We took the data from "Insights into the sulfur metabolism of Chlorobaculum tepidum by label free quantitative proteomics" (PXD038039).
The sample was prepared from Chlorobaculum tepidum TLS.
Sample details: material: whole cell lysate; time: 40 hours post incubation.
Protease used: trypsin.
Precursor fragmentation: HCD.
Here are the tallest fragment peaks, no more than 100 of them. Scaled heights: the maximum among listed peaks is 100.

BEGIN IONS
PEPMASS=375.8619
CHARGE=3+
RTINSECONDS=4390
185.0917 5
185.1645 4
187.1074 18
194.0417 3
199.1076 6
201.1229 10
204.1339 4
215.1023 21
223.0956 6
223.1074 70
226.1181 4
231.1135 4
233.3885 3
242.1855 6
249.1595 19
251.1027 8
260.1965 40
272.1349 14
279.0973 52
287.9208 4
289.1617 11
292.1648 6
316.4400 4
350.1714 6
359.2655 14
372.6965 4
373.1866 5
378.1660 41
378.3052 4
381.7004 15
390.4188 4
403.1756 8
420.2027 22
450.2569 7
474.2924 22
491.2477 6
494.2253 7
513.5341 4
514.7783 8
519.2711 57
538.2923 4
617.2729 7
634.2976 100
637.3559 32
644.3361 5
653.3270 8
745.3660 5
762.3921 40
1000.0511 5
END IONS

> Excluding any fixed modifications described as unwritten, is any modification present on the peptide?
No, there is none to report.

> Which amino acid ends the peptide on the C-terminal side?
Arginine, written R.

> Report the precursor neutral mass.
1124.564 Da, obtained as 3 × (m/z − 1.00728).

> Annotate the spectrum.
- y(2), 289.1617
- y(3), 420.2027
- y(4), 519.2711
- y(5), 634.2976
- y(6), 762.3921
- y(6)^2, 381.7004
- b(2), 201.1229
- y(2)-17, 272.1349
- y(3)-17, 403.1756
- y(5)-17, 617.2729
- y(6)-17, 745.3660
- y(6)-18^2, 372.6965
- y(6)-17^2, 373.1866
- SYKD internal, 494.2253

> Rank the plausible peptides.
ISYKDVMNR, 99%

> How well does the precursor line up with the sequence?
The m/z should be 375.8622 in theory, so the error is -0.8 ppm.

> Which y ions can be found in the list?
y2, y3, y4, y5 and y6.